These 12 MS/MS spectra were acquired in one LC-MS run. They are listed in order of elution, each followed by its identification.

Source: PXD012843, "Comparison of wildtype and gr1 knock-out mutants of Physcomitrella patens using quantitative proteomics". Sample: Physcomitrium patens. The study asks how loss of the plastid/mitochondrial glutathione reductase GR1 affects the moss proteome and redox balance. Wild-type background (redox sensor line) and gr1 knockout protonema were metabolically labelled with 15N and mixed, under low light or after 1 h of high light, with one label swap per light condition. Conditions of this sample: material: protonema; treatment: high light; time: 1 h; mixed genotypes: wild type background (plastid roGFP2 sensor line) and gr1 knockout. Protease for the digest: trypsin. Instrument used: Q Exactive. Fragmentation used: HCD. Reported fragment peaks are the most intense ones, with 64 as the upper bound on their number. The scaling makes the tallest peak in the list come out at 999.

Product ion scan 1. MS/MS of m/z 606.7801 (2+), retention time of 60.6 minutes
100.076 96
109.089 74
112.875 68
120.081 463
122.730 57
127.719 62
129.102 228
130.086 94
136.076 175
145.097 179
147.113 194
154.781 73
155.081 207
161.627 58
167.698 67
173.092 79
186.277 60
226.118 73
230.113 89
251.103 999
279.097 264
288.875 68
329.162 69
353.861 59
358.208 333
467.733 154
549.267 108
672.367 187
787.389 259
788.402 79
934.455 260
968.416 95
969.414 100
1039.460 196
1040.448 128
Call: DYFDGKEPNK - 99%
Modifications: none
Stretches of unproven order: G5-E7, P8-N9
Fragment matches:
100.076 96 unassigned
109.089 74 unassigned
112.875 68 unassigned
120.081 463 immonium F
122.730 57 unassigned
127.719 62 unassigned
129.102 228 y1-18
130.086 94 y1-17
136.076 175 immonium Y
145.097 179 unassigned
147.113 194 y1
154.781 73 unassigned
155.081 207 unassigned
161.627 58 unassigned
167.698 67 unassigned
173.092 79 unassigned
186.277 60 unassigned
226.118 73 unassigned
230.113 89 unassigned
251.103 999 a2
279.097 264 b2
288.875 68 unassigned
329.162 69 unassigned
353.861 59 unassigned
358.208 333 y3
467.733 154 y8^2+
549.267 108 y9^2+
672.367 187 y6
787.389 259 y7
788.402 79 unassigned
934.455 260 y8
968.416 95 unassigned
969.414 100 unassigned
1039.460 196 unassigned
1040.448 128 unassigned

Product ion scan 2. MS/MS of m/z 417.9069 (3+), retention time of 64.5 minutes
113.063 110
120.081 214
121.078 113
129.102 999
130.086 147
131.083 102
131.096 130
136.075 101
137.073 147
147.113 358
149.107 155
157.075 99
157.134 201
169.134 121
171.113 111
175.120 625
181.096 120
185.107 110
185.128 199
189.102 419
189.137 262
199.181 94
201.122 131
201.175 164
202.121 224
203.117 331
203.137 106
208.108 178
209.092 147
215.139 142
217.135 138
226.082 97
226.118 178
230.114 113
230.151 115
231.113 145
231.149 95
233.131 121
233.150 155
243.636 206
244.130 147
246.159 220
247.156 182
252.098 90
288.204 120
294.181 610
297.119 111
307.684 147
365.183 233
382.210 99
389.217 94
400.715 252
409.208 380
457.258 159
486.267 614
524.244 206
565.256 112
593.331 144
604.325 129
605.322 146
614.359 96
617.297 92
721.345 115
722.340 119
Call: QPLLADKPVDR - 99%
Modifications: none
Taxon: Physcomitrium patens
Stretches of unproven order: Q1-P2, A5-D6, V9-D10
Fragment matches:
113.063 110 unassigned
120.081 214 unassigned
121.078 113 unassigned
129.102 999 unassigned
130.086 147 unassigned
131.083 102 unassigned
131.096 130 unassigned
136.075 101 unassigned
137.073 147 unassigned
147.113 358 unassigned
149.107 155 unassigned
157.075 99 unassigned
157.134 201 unassigned
169.134 121 unassigned
171.113 111 unassigned
175.120 625 y1
181.096 120 unassigned
185.107 110 unassigned
185.128 199 unassigned
189.102 419 unassigned
189.137 262 unassigned
199.181 94 unassigned
201.122 131 unassigned
201.175 164 unassigned
202.121 224 unassigned
203.117 331 unassigned
203.137 106 unassigned
208.108 178 b2-18
209.092 147 b2-17
215.139 142 unassigned
217.135 138 unassigned
226.082 97 unassigned
226.118 178 b2
230.114 113 unassigned
230.151 115 unassigned
231.113 145 unassigned
231.149 95 unassigned
233.131 121 unassigned
233.150 155 unassigned
243.636 206 y4^2+
244.130 147 unassigned
246.159 220 unassigned
247.156 182 unassigned
252.098 90 unassigned
288.204 120 unassigned
294.181 610 unassigned
297.119 111 unassigned
307.684 147 y5^2+
365.183 233 unassigned
382.210 99 unassigned
389.217 94 y3
400.715 252 y7^2+
409.208 380 unassigned
457.258 159 y8^2+
486.267 614 y4
524.244 206 unassigned
565.256 112 unassigned
593.331 144 unassigned
604.325 129 unassigned
605.322 146 unassigned
614.359 96 y5
617.297 92 unassigned
721.345 115 unassigned
722.340 119 unassigned

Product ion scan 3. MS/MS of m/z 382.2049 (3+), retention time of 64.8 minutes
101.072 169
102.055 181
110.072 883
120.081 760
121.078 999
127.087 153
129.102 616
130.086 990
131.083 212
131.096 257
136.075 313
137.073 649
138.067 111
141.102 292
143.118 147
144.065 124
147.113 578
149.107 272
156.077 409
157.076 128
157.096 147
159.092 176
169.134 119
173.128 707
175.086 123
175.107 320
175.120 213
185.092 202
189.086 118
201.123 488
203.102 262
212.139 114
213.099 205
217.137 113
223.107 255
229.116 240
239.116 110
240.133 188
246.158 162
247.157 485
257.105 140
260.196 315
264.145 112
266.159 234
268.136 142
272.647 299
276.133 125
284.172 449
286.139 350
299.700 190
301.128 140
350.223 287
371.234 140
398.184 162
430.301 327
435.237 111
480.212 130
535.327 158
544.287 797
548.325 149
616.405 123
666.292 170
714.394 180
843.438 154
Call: TTVEGLPYHK - 99%
Modifications: none
Stretches of unproven order: G5-L6, P7-Y8
Fragment matches:
101.072 169 unassigned
102.055 181 immonium E
110.072 883 immonium H
120.081 760 unassigned
121.078 999 unassigned
127.087 153 unassigned
129.102 616 y1-18
130.086 990 y1-17
131.083 212 unassigned
131.096 257 unassigned
136.075 313 immonium Y
137.073 649 unassigned
138.067 111 unassigned
141.102 292 unassigned
143.118 147 unassigned
144.065 124 unassigned
147.113 578 y1
149.107 272 unassigned
156.077 409 unassigned
157.076 128 unassigned
157.096 147 unassigned
159.092 176 unassigned
169.134 119 unassigned
173.128 707 unassigned
175.086 123 unassigned
175.107 320 a2
175.120 213 unassigned
185.092 202 b2-18
189.086 118 unassigned
201.123 488 unassigned
203.102 262 b2
212.139 114 unassigned
213.099 205 unassigned
217.137 113 unassigned
223.107 255 unassigned
229.116 240 unassigned
239.116 110 unassigned
240.133 188 unassigned
246.158 162 unassigned
247.157 485 unassigned
257.105 140 unassigned
260.196 315 unassigned
264.145 112 unassigned
266.159 234 y2-18
268.136 142 unassigned
272.647 299 y4^2+
276.133 125 unassigned
284.172 449 y2
286.139 350 int VEG
299.700 190 unassigned
301.128 140 unassigned
350.223 287 unassigned
371.234 140 unassigned
398.184 162 int PYH
430.301 327 unassigned
435.237 111 unassigned
480.212 130 unassigned
535.327 158 unassigned
544.287 797 y4
548.325 149 unassigned
616.405 123 unassigned
666.292 170 unassigned
714.394 180 y6
843.438 154 y7

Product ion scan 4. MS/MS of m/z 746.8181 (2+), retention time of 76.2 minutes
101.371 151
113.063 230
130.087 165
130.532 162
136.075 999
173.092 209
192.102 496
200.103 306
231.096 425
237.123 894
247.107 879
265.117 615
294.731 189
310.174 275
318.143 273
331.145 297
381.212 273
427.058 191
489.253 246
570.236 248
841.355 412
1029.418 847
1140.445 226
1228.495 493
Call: YTAQGMSEEDAYK - 90%
Modifications: none
Taxon: Physcomitrium patens
Stretches of unproven order: Y1-T2, A3-Q4, G5-M6, S7-D10, Y12-K13
Fragment matches:
101.371 151 unassigned
113.063 230 unassigned
130.087 165 y1-17
130.532 162 unassigned
136.075 999 immonium Y
173.092 209 int TA
192.102 496 unassigned
200.103 306 int AQ
231.096 425 unassigned
237.123 894 a2
247.107 879 b2-18
265.117 615 b2
294.731 189 unassigned
310.174 275 y2
318.143 273 b3-18
331.145 297 unassigned
381.212 273 y3
427.058 191 unassigned
489.253 246 unassigned
570.236 248 y10-18^2+
841.355 412 y7
1029.418 847 y9
1140.445 226 y10-17
1228.495 493 y11

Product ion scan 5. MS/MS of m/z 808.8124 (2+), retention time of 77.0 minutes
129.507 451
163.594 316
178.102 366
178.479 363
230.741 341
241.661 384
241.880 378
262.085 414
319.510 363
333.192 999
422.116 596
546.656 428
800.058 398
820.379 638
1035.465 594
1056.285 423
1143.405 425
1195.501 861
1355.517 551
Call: M[+15.9949]NC[+57.0215]C[+57.0215]SQDDSGIWK - 90%
Modifications: oxidation on M1, carbamidomethylation on C3 and carbamidomethylation on C4
Taxon: Physcomitrium patens
Stretches of unproven order: M1-N2, S5-Q6, D7-I11, W12-K13
Fragment matches:
129.507 451 unassigned
163.594 316 unassigned
178.102 366 unassigned
178.479 363 unassigned
230.741 341 unassigned
241.661 384 unassigned
241.880 378 unassigned
262.085 414 b2
319.510 363 unassigned
333.192 999 y2
422.116 596 b3
546.656 428 unassigned
800.058 398 unassigned
820.379 638 y7
1035.465 594 y9
1056.285 423 unassigned
1143.405 425 unassigned
1195.501 861 y10
1355.517 551 y11

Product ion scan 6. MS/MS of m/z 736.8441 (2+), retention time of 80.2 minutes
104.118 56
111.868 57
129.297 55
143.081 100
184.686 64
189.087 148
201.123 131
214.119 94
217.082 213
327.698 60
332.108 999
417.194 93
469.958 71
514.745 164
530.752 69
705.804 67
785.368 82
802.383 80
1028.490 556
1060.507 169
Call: SEDIPETNDEPVK - 90%
Modifications: none
Stretches of unproven order: S1-E2, P5-E6, T7-K13
Fragment matches:
104.118 56 unassigned
111.868 57 unassigned
129.297 55 unassigned
143.081 100 unassigned
184.686 64 unassigned
189.087 148 a2
201.123 131 unassigned
214.119 94 unassigned
217.082 213 b2
327.698 60 unassigned
332.108 999 b3
417.194 93 unassigned
469.958 71 unassigned
514.745 164 y9^2+
530.752 69 unassigned
705.804 67 unassigned
785.368 82 y7-17
802.383 80 y7
1028.490 556 y9
1060.507 169 unassigned

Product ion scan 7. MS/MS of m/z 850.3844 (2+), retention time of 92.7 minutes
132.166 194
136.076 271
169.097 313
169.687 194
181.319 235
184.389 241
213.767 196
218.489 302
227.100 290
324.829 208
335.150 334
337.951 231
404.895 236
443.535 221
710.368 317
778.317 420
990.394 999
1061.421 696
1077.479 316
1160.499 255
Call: APEELVAPDSGSPDC[+57.0215]R - 90%
Modifications: carbamidomethylation on C15
Taxon: Physcomitrium patens
Stretches of unproven order: A1-P2, E3-L5, P8-D9, S10-D14, C15-R16
Fragment matches:
132.166 194 unassigned
136.076 271 unassigned
169.097 313 b2
169.687 194 unassigned
181.319 235 unassigned
184.389 241 unassigned
213.767 196 unassigned
218.489 302 unassigned
227.100 290 int PE
324.829 208 unassigned
335.150 334 y2
337.951 231 unassigned
404.895 236 unassigned
443.535 221 unassigned
710.368 317 b7
778.317 420 y7
990.394 999 y9
1061.421 696 y10
1077.479 316 unassigned
1160.499 255 y11

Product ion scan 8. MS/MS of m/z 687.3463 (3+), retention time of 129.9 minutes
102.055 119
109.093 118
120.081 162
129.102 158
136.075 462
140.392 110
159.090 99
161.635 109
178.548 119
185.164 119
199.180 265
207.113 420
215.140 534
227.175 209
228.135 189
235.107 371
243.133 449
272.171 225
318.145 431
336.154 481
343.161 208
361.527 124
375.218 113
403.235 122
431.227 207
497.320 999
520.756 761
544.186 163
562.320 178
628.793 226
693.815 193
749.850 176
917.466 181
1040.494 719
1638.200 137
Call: AYTLLLETDPSEDDPKPR - 90%
Modifications: none
Taxon: Physcomitrium patens
Stretches of unproven order: A1-Y2, L6-E7, T8-D9, P10-D14, P15-K16, P17-R18
Fragment matches:
102.055 119 immonium E
109.093 118 unassigned
120.081 162 unassigned
129.102 158 unassigned
136.075 462 immonium Y
140.392 110 unassigned
159.090 99 unassigned
161.635 109 unassigned
178.548 119 unassigned
185.164 119 unassigned
199.180 265 int LL-28
207.113 420 a2
215.140 534 int TL
227.175 209 int LL
228.135 189 unassigned
235.107 371 b2
243.133 449 int LE
272.171 225 y2
318.145 431 b3-18
336.154 481 b3
343.161 208 unassigned
361.527 124 unassigned
375.218 113 unassigned
403.235 122 unassigned
431.227 207 b4-18
497.320 999 y4
520.756 761 y9^2+
544.186 163 int PSEDD
562.320 178 b5
628.793 226 y11^2+
693.815 193 unassigned
749.850 176 y13^2+
917.466 181 unassigned
1040.494 719 y9
1638.200 137 unassigned

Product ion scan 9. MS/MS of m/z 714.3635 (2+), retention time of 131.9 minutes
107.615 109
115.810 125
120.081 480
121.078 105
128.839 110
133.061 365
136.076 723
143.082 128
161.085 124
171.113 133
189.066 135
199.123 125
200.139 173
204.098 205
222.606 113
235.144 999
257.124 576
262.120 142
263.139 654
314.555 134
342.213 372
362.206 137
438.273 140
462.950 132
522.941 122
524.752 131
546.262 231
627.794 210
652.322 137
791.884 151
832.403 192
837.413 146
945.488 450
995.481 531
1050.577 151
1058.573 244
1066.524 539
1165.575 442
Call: YVVAGTDFEVTAR - 90%
Modifications: none
Taxon: Physcomitrium patens
Stretches of unproven order: Y1-V2, G5-T6, D7-R13
Fragment matches:
107.615 109 unassigned
115.810 125 unassigned
120.081 480 immonium F
121.078 105 unassigned
128.839 110 unassigned
133.061 365 unassigned
136.076 723 immonium Y
143.082 128 unassigned
161.085 124 unassigned
171.113 133 int VA
189.066 135 unassigned
199.123 125 unassigned
200.139 173 unassigned
204.098 205 unassigned
222.606 113 unassigned
235.144 999 a2
257.124 576 unassigned
262.120 142 unassigned
263.139 654 b2
314.555 134 unassigned
342.213 372 unassigned
362.206 137 b3
438.273 140 unassigned
462.950 132 unassigned
522.941 122 unassigned
524.752 131 y10-18^2+
546.262 231 unassigned
627.794 210 unassigned
652.322 137 unassigned
791.884 151 unassigned
832.403 192 unassigned
837.413 146 y7
945.488 450 unassigned
995.481 531 y9
1050.577 151 unassigned
1058.573 244 unassigned
1066.524 539 y10
1165.575 442 y11

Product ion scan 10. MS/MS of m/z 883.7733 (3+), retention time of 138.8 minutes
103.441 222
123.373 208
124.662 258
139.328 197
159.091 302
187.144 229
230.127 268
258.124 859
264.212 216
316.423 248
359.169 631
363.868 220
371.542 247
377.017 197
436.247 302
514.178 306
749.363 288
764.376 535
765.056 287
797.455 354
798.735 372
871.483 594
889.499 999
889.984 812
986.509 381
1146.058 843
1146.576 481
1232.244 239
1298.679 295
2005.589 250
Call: WATPDADDPSPVVAIQDPEKEQIK - 90%
Modifications: none
Taxon: Physcomitrium patens
Stretches of unproven order: W1-A2, P4-D8, P9-S10, P11-V13, A14-Q16, P18-K24
Fragment matches:
103.441 222 unassigned
123.373 208 unassigned
124.662 258 unassigned
139.328 197 unassigned
159.091 302 immonium W
187.144 229 unassigned
230.127 268 a2
258.124 859 b2
264.212 216 unassigned
316.423 248 unassigned
359.169 631 b3
363.868 220 unassigned
371.542 247 unassigned
377.017 197 unassigned
436.247 302 y7^2+
514.178 306 int PDADD
749.363 288 unassigned
764.376 535 y21^3+
765.056 287 unassigned
797.455 354 y14^2+
798.735 372 unassigned
871.483 594 y7
889.499 999 y16^2+
889.984 812 unassigned
986.509 381 y8
1146.058 843 y21^2+
1146.576 481 unassigned
1232.244 239 unassigned
1298.679 295 y11
2005.589 250 unassigned

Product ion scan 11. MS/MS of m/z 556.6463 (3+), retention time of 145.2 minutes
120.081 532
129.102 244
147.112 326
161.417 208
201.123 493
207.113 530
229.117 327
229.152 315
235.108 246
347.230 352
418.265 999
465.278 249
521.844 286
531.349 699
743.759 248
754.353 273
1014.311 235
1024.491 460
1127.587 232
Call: LLHTITDDDLIASLK - 90%
Modifications: none
Taxon: Physcomitrium patens
Stretches of unproven order: L1-T4, I5-D9, S13-L14
Fragment matches:
120.081 532 unassigned
129.102 244 y1-18
147.112 326 y1
161.417 208 unassigned
201.123 493 y4-17^2+
207.113 530 unassigned
229.117 327 int DL
229.152 315 unassigned
235.108 246 unassigned
347.230 352 y3
418.265 999 y4
465.278 249 b4
521.844 286 unassigned
531.349 699 y5
743.759 248 unassigned
754.353 273 unassigned
1014.311 235 unassigned
1024.491 460 b9
1127.587 232 unassigned

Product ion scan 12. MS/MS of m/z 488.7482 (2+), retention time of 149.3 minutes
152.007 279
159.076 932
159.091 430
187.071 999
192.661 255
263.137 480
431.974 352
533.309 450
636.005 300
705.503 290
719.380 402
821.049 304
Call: DAAWSWLK - 90%
Modifications: none
Taxon: Physcomitrium patens
Stretches of unproven order: D1-A2, S5-K8
Fragment matches:
152.007 279 unassigned
159.076 932 a2
159.091 430 immonium W
187.071 999 b2
192.661 255 unassigned
263.137 480 unassigned
431.974 352 unassigned
533.309 450 y4
636.005 300 unassigned
705.503 290 unassigned
719.380 402 y5
821.049 304 unassigned